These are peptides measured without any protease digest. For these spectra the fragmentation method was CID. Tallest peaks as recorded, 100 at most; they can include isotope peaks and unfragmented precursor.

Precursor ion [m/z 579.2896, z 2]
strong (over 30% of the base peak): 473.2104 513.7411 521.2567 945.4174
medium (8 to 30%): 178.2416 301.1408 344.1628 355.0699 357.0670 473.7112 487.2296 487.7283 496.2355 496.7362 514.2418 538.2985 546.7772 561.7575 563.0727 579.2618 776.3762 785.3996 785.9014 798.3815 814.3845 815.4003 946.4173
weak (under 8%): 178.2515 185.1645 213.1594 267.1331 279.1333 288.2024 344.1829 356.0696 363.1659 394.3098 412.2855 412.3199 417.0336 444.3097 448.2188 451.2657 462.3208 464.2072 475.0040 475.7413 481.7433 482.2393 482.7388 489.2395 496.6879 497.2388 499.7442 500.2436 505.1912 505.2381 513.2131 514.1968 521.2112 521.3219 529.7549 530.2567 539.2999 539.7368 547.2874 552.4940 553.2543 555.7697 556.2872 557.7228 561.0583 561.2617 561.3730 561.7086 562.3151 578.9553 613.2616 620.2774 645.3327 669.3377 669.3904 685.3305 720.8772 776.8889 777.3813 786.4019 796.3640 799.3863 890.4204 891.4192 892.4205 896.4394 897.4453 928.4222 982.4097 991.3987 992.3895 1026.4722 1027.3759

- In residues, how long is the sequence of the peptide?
  Length: 9 residues.

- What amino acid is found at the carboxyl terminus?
  It is leucine or isoleucine (L/I).

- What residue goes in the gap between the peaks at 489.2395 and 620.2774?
  A gap of 131.0379 fits methionine (M), residue mass 131.0405.

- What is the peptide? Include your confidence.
  VLM[Oxidation]EMSYRL
Conf.: 98%

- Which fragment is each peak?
  185.16 a2 | 213.16 b2 | 288.20 y2 | 451.27 y3 | 464.21 y7-18^2 | 473.21 y7^2 | 473.71 y7^2+i | 489.24 b4 | 513.74 b8^2 | 514.24 b8^2+i | 521.21 internal-LM[Oxidation]EM | 529.75 y8^2 | 530.26 y8^2+i | 538.30 y4 | 539.30 y4+i | 547.29 prec-64^2 | 620.28 b5 | 669.34 y5 | 798.38 y6 | 799.39 y6+i | 945.42 y7 | 946.42 y7+i | 1026.47 b8

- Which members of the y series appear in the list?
  y2, y3, y4, y5, y6, y7 and y8.

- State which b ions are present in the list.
  b2, b4, b5 and b8.

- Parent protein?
  E3 ubiquitin-protein ligase RFWD3 (RFWD3, Q6PCD5), residues 666 to 674.

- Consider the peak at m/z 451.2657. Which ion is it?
  m/z 451.2657 is y3: the last 3 residues (YRL), charge 1+.